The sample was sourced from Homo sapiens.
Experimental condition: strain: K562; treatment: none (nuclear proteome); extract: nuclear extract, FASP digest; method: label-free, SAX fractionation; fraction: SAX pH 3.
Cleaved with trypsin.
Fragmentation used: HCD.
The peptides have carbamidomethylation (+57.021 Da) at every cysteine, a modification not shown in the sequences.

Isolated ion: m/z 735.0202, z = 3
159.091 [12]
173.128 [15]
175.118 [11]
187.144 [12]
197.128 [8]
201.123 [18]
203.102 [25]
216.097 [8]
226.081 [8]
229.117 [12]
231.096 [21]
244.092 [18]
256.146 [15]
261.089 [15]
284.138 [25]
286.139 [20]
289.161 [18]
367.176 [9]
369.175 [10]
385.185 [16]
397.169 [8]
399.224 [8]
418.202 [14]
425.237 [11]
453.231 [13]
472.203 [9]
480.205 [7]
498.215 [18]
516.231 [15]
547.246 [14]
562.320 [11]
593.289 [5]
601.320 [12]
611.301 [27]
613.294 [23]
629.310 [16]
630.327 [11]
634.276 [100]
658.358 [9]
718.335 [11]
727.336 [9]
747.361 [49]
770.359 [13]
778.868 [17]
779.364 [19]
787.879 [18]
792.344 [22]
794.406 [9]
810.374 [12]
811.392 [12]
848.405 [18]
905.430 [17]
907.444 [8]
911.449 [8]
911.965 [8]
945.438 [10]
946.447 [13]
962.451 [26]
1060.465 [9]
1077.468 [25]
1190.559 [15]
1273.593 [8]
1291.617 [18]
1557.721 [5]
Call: TEN[Deamidated]GLIPWTLDNTISEENR
Match confidence: almost certain
PTMs: deamidation on N3
Molecular formula: C94H147N25O36
Calculated monoisotopic mass: 2202.0441 Da
Error: -2.4 ppm
Intensity explained: 72%
Backbone bonds with an ion: 14 of 18
Organism: Homo sapiens
Observed mass: 2202.039 Da
Residues the ladder does not order: T1-E2, N3-L5, P7-W8
What each peak is: {"imm W": 159.091, "int. IS-CO": 173.128, "y1": 175.118, "int. IS": 201.123, "a2": 203.102, "int. NT": 216.097, "int. EN-H2O": 226.081, "int. LD": 229.117, "b2": 231.096, "int. EN": 244.092, "int. PW-CO": 256.146, "int. PW": 284.138, "int. N[Deamidated]GL": 286.139, "y2": 289.161, "int. PWT-H2O": 367.176, "int. PWT": 385.185, "int. N[Deamidated]GLI": 399.224, "y3": 418.202, "b5-H2O": 498.215, "b5": 516.231, "y4": 547.246, "a6": 601.320, "b6-H2O": 611.301, "int. PWTLD": 613.294, "b6": 629.310, "y5": 634.276, "int. PWTLDN": 727.336, "y6": 747.361, "y13-H2O++": 778.868, "y13-NH3++": 779.364, "y13++": 787.879, "y7": 848.405, "y8": 962.451, "y9": 1077.468, "y10": 1190.559, "y11-H2O": 1273.593, "y11": 1291.617, "y13-NH3": 1557.721}